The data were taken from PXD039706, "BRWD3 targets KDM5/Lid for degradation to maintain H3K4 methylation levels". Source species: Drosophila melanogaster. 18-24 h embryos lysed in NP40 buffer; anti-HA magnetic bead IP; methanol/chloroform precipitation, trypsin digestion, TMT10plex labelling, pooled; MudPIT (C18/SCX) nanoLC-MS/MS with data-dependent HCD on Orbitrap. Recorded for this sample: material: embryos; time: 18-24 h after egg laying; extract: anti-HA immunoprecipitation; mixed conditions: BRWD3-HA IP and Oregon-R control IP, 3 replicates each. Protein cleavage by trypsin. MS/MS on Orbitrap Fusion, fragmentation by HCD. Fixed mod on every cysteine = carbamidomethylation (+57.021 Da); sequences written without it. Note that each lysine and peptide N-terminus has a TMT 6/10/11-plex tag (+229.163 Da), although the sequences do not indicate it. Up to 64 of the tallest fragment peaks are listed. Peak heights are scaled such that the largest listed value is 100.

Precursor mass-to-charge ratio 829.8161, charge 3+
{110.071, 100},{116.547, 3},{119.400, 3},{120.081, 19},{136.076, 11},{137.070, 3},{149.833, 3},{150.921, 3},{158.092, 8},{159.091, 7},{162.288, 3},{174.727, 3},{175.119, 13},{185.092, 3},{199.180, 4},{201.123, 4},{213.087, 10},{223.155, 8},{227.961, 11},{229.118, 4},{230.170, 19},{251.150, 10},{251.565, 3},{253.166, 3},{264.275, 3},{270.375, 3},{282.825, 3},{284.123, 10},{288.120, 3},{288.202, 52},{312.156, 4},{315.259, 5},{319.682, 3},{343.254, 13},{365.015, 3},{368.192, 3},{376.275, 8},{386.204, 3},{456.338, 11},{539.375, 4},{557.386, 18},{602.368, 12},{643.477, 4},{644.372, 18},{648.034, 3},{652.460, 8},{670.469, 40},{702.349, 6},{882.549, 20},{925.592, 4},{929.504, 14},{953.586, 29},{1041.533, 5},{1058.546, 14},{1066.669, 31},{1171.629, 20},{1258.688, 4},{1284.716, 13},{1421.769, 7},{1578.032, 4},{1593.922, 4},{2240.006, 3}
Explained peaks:
110.07: Imm-H
158.09: y1-NH3
175.12: y1
185.09: int(PD-CO)
201.12: int(LD-CO)
213.09: int(PD)
223.16: int(IH-CO)
229.12: int(LD)
230.17: intact tag
251.15: int(IH)
284.12: int(PDA)
288.20: y2
315.26: a1
343.25: b1
386.20: y3-NH3
456.34: b2
539.38: b3-H2O
557.39: b3
602.37: b9++
644.37: y5
652.46: b4-H2O
670.47: b4
882.55: b6
925.59: a7
929.50: y8
953.59: b7
1058.55: y9
1066.67: b8
1171.63: y10
1284.72: y11
1421.77: y12
Best match: LITLPDAIHLLEGLDQLDLR
Reliability: very strong, 99%
Formula: C110[13C]4H192N27[15N]O33
Precursor mass error: -1.9 ppm
Intensity explained: 78%
Bond coverage: 14 of 19
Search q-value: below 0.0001
Order not shown by the fragments: P5-D6, G13-D15, Q16-D18